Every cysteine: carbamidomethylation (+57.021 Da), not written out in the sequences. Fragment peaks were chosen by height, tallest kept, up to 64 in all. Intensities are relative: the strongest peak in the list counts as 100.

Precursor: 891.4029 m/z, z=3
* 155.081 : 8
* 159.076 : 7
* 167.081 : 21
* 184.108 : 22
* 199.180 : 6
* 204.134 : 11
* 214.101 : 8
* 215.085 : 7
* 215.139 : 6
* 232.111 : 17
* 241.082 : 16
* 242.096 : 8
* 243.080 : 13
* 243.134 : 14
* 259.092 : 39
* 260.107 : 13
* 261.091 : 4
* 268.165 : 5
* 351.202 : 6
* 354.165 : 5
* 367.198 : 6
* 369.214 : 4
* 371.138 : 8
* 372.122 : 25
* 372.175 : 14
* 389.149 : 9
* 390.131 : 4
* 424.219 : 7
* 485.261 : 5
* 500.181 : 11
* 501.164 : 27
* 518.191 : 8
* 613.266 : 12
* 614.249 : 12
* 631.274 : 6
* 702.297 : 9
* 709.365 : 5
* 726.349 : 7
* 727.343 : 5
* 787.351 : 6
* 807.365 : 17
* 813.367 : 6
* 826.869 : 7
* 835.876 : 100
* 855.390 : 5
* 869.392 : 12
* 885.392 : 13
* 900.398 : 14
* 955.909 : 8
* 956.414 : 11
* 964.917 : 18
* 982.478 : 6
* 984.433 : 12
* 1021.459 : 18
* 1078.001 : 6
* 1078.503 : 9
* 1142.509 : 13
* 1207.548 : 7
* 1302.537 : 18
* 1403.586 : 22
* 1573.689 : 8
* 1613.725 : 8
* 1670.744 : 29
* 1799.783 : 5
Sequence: none found

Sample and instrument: The peptides come from proteins digested with trypsin. The instrument in this experiment was Orbitrap Exploris 480; ions were fragmented by HCD.